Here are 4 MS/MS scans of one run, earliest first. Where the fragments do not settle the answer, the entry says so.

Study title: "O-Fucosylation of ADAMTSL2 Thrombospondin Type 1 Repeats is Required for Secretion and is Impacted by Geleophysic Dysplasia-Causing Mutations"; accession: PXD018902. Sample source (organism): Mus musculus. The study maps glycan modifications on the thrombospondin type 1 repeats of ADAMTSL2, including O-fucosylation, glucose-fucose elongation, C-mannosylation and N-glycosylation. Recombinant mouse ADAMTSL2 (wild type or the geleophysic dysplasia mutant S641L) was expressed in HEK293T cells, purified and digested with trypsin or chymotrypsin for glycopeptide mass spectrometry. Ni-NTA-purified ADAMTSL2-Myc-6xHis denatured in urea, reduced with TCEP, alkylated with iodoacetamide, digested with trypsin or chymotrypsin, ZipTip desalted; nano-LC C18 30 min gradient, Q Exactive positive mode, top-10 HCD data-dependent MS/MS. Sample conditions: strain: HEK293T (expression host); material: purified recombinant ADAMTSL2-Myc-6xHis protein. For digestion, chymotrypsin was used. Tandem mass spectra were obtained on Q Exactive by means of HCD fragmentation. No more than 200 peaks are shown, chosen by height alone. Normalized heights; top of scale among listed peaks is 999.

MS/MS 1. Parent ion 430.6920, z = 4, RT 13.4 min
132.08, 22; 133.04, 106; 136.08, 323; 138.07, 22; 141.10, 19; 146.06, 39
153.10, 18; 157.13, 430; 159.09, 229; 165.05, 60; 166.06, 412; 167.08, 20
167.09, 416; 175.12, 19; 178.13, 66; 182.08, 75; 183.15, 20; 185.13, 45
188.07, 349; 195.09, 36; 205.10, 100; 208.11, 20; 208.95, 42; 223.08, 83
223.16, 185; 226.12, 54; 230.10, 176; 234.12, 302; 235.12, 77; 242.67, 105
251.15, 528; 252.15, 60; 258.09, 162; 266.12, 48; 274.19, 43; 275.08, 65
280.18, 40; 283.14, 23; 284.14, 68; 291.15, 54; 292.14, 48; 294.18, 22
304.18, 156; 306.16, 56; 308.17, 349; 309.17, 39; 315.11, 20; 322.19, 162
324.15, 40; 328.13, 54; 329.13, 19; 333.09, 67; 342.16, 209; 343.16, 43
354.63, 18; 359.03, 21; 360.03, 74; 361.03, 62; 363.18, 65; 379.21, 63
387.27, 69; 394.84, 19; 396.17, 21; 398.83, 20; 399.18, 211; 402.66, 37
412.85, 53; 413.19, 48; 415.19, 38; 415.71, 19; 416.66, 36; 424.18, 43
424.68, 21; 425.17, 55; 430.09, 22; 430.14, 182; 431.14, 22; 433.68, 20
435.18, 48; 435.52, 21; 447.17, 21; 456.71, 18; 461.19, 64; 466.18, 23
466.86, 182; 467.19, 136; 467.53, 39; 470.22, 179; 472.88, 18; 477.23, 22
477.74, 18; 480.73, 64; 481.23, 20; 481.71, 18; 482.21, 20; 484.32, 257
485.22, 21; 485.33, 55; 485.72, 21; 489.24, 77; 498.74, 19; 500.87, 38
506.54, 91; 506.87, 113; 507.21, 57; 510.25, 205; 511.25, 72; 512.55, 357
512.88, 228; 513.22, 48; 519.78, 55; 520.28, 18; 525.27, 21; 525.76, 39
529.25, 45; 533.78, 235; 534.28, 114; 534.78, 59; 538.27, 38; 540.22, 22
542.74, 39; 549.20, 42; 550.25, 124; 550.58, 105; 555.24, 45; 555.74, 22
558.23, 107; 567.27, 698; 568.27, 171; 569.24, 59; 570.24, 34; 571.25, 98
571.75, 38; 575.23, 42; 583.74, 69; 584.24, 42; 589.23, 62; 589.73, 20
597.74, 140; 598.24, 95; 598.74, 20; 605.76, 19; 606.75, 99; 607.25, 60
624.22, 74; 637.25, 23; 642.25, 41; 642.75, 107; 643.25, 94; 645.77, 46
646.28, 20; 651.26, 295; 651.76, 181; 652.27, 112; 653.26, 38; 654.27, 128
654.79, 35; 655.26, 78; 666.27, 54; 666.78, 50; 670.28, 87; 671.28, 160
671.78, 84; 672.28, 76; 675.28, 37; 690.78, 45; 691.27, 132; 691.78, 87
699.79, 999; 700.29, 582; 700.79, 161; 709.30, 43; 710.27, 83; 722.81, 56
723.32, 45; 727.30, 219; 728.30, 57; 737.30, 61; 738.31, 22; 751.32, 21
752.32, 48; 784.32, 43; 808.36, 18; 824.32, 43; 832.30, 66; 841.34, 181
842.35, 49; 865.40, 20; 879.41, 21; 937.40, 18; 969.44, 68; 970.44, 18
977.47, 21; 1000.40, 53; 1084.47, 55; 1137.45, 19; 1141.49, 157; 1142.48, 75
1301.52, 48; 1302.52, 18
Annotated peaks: 133.04 = C(cam) immonium | 157.13 = a_2 | 159.09 = W immonium | 185.13 = b_2 | 205.10 = y_1 | 223.16 = int(IH-CO) | 230.10 = int(PC[Carbamidomethyl]-CO) | 235.12 = int(HP) | 251.15 = int(IH) | 252.15 = int(IH) iso1 | 258.09 = int(PC[Carbamidomethyl]) | 266.12 = int(AH[Carbamidomethyl]) | 275.08 = int(NC[Carbamidomethyl]) | 284.14 = y_4^2+ | 304.18 = b_3-H2O | 315.11 = int(PC[Carbamidomethyl]G) | 322.19 = b_3 | 329.13 = int(C[Carbamidomethyl]PA) | 333.09 = int(C[Carbamidomethyl]GD) | 363.18 = int(PAH[Carbamidomethyl]) | 399.18 = y_2 | 415.19 = int(GDKN) | 430.14 = int(PC[Carbamidomethyl]GD) | 431.14 = int(PC[Carbamidomethyl]GD) iso1 | 466.86 = y_11^3+ | 467.19 = y_11^3+ iso1 | 470.22 = y_3 | 485.22 = y_7^2+ | 485.72 = y_7^2+ iso1 | 512.55 = y_12^3+ | 512.88 = y_12^3+ iso1 | 513.22 = y_12^3+ iso2 | 542.74 = y_8^2+ | 550.25 = y_13^3+ | 550.58 = y_13^3+ iso1 | 558.23 = int(PC[Carbamidomethyl]GDK) | 567.27 = y_4 | 568.27 = y_4 iso1 | 571.25 = y_9^2+ | 571.75 = y_9^2+ iso1 | 642.25 = y_10-H2O^2+ | 642.75 = y_10-NH3^2+ | 643.25 = y_10-NH3^2+ iso1 | 651.26 = y_10^2+ | 651.76 = y_10^2+ iso1 | 652.27 = y_10^2+ iso2 | 672.28 = int(PC[Carbamidomethyl]GDKN) | 690.78 = y_11-H2O^2+ | 691.27 = y_11-NH3^2+ | 691.78 = y_11-NH3^2+ iso1 | 699.79 = y_11^2+ | 700.29 = y_11^2+ iso1 | 700.79 = y_11^2+ iso2 | 727.30 = y_5 | 728.30 = y_5 iso1 | 751.32 = b_7 | 824.32 = y_6-NH3 | 841.34 = y_6 | 842.35 = y_6 iso1 | 879.41 = b_8 | 969.44 = y_7 | 970.44 = y_7 iso1 | 1084.47 = y_8 | 1141.49 = y_9 | 1301.52 = y_10 | 1302.52 = y_10 iso1
Match: AIHPC[Carbamidomethyl]GDKNC[Carbamidomethyl]PAH[Carbamidomethyl]W (prob. 70%)
Measured neutral mass: 1718.739 Da

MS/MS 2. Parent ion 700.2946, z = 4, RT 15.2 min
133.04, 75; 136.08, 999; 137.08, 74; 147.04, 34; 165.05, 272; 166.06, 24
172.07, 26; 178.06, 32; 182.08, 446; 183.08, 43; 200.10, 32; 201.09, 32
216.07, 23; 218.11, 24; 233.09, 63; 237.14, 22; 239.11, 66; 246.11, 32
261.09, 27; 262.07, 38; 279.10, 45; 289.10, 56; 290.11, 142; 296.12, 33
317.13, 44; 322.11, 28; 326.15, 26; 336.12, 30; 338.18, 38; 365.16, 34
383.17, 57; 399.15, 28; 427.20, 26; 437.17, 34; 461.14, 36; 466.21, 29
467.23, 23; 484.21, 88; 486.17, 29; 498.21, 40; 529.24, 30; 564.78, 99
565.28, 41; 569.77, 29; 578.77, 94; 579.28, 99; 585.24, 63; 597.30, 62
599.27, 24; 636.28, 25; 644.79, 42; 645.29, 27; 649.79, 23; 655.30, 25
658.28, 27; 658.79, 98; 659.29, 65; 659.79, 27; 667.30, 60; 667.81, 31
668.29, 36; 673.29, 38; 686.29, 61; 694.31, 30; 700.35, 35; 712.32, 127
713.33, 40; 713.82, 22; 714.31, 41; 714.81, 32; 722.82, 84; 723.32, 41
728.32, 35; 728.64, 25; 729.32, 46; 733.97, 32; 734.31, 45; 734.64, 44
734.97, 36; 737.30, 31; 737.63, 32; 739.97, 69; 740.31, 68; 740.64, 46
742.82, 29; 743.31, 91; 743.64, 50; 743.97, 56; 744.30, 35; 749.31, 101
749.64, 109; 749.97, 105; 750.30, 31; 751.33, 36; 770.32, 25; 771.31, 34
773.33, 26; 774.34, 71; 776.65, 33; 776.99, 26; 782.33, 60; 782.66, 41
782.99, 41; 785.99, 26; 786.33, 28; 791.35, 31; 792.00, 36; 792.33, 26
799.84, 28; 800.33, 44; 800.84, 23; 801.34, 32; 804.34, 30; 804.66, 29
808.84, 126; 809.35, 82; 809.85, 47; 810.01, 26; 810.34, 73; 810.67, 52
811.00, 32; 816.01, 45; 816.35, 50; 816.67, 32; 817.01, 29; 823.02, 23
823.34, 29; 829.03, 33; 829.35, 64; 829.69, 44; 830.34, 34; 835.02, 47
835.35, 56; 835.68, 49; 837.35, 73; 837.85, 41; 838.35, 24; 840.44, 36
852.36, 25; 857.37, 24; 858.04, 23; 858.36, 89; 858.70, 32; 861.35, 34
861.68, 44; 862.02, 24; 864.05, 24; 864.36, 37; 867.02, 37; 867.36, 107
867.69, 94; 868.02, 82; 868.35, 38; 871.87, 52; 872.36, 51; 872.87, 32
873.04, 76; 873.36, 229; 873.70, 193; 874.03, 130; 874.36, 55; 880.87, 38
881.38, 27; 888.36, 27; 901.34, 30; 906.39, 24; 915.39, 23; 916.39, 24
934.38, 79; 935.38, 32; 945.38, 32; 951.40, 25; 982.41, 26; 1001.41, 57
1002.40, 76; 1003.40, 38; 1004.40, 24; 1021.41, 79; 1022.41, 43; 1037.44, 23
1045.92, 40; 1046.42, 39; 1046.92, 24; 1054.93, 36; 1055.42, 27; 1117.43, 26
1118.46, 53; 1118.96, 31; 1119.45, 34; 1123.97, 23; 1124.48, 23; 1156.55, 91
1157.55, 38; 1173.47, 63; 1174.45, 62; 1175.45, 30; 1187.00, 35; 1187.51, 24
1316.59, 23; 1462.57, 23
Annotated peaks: 133.04 = C(cam) immonium | 136.08 = Y immonium | 137.08 = Y immonium iso1 | 172.07 = int(GN) | 182.08 = y_1 | 183.08 = y_1 iso1 | 218.11 = a_2 | 237.14 = int(HV) | 239.11 = int(TH) | 246.11 = b_2 | 279.10 = y_2-NH3 | 289.10 = int(C[Carbamidomethyl]Q) | 296.12 = y_2 | 317.13 = int(C[Carbamidomethyl]GV) | 336.12 = y_3-NH3 | 338.18 = int(THV) | 365.16 = b_3-H2O | 383.17 = b_3 | 399.15 = int(C[Carbamidomethyl]TH) | 437.17 = y_4-NH3 | 461.14 = int(C[Carbamidomethyl]QGD) | 466.21 = b_4-H2O | 467.23 = int(HTLD) | 484.21 = b_4 | 486.17 = int(SC[Carbamidomethyl]TH) | 498.21 = int(C[Carbamidomethyl]THV) | 529.24 = b_9^2+ | 569.77 = b_10-H2O^2+ | 578.77 = b_10^2+ | 579.28 = b_5-H2O | 597.30 = b_5 | 658.79 = b_11^2+ | 659.29 = b_11^2+ iso1 | 659.79 = b_11^2+ iso2 | 673.29 = y_6-NH3 | 694.31 = b_6-H2O | 712.32 = b_6 | 713.33 = b_6 iso1 | 714.31 = b_12-NH3^2+ | 714.81 = b_12-NH3^2+ iso1 | 722.82 = b_12^2+ | 723.32 = b_12^2+ iso1 | 742.82 = b_13-NH3^2+ | 749.31 = b_20^3+ | 749.64 = b_20^3+ iso1 | 749.97 = b_20^3+ iso2 | 750.30 = b_20^3+ iso3 | 751.33 = b_13^2+ | 774.34 = y_7-NH3 | 782.33 = b_21^3+ | 782.66 = b_21^3+ iso1 | 782.99 = b_21^3+ iso2 | 799.84 = b_14-H2O^2+ | 800.33 = b_14-NH3^2+ | 808.84 = b_14^2+ | 809.35 = b_14^2+ iso1 | 809.85 = b_14^2+ iso2 | 816.01 = b_22^3+ | 835.02 = b_23^3+ | 835.35 = b_23^3+ iso1 | 835.68 = b_23^3+ iso2 | 837.35 = b_15^2+ | 837.85 = b_15^2+ iso1 | 871.87 = b_16-H2O^2+ | 872.36 = b_16-H2O^2+ iso1 | 880.87 = b_16^2+ | 934.38 = y_8-NH3 | 935.38 = y_8-NH3 iso1 | 951.40 = y_8 | 1021.41 = y_9-NH3 | 1022.41 = y_9-NH3 iso1 | 1045.92 = b_19-H2O^2+ | 1046.42 = b_19-H2O^2+ iso1 | 1046.92 = b_19-H2O^2+ iso2 | 1054.93 = b_19^2+ | 1156.55 = b_10 | 1157.55 = b_10 iso1
Match: [Carbamidomethyl]-STHTLDKC[Carbamidomethyl]GVC[Carbamidomethyl]QGDGSSC[Carbamidomethyl]THVTGNY (prob. 65%); or STH[Carbamidomethyl]TLDKC[Carbamidomethyl]GVC[Carbamidomethyl]QGDGSSC[Carbamidomethyl]THVTGNY (prob. 10%)
The doubt is over which residue is modified.
Measured neutral mass: 2797.149 Da

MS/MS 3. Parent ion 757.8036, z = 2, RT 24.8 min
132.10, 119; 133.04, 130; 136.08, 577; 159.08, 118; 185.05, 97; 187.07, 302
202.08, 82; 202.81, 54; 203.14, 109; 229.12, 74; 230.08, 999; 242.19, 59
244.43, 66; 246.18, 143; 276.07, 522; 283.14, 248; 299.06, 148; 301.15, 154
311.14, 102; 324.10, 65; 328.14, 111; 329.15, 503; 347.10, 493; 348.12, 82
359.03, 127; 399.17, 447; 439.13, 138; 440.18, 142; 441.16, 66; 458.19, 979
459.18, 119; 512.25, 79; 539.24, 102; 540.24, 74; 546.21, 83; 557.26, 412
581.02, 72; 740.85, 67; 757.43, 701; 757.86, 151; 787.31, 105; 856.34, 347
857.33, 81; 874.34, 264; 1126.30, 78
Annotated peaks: 132.10 = y_1 | 133.04 = C(cam) immonium | 136.08 = Y immonium | 159.08 = int(DA-CO) | 187.07 = int(DA) | 202.08 = a_2 | 203.14 = y_2 | 229.12 = int(VE) | 230.08 = b_2 | 276.07 = int(C[Carbamidomethyl]D) | 301.15 = a_3 | 311.14 = b_3-H2O | 324.10 = int(YC[Carbamidomethyl]) | 329.15 = b_3 | 347.10 = int(C[Carbamidomethyl]DA) | 439.13 = int(YC[Carbamidomethyl]D) | 440.18 = b_4-H2O | 458.19 = b_4 | 539.24 = b_5-H2O | 557.26 = b_5 | 787.31 = b_7 | 856.34 = b_8-H2O | 874.34 = b_8
Match: [Carbamidomethyl]-DGVEVDDSYC[Carbamidomethyl]DAL (prob. 65%); or D[Carbamidomethyl]GVEVDDSYC[Carbamidomethyl]DAL (prob. 5%)
The doubt is over which residue is modified.
Measured neutral mass: 1513.593 Da

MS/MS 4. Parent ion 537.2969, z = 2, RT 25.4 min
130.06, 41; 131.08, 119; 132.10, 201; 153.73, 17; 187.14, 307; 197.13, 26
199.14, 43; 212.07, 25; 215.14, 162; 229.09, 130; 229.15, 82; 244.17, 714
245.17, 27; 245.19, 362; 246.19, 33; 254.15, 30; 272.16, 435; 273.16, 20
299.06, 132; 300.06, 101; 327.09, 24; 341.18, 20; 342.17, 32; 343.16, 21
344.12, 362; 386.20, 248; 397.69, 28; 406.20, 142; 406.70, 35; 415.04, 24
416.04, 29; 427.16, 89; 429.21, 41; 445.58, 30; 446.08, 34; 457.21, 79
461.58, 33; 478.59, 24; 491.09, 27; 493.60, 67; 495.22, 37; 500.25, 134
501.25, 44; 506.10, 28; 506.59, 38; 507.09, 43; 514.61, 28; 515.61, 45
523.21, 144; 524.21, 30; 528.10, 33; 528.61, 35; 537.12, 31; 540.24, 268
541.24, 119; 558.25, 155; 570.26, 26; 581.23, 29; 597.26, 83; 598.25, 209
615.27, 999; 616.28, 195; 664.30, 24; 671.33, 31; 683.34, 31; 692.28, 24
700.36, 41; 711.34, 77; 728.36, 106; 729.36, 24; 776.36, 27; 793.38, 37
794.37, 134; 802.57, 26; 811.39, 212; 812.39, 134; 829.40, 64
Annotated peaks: 131.08 = a_1 | 132.10 = y_1 | 187.14 = int(IT-CO) | 197.13 = int(IT-H2O) | 215.14 = int(IT) | 229.09 = int(NN) | 244.17 = a_2 | 245.17 = a_2 iso1 | 245.19 = y_2 | 246.19 = y_2 iso1 | 254.15 = b_2-H2O | 272.16 = b_2 | 273.16 = b_2 iso1 | 343.16 = int(NDI) | 344.12 = int(NND) | 386.20 = b_3 | 457.21 = int(INND) | 500.25 = b_4 | 501.25 = b_4 iso1 | 597.26 = b_5-H2O | 598.25 = b_5-NH3 | 615.27 = b_5 | 616.28 = b_5 iso1 | 700.36 = a_6 | 728.36 = b_6 | 729.36 = b_6 iso1 | 811.39 = b_7-H2O | 812.39 = b_7-H2O iso1 | 829.40 = b_7
Match: [Carbamidomethyl]-TINNDITLL (prob. 70%)
Measured neutral mass: 1072.579 Da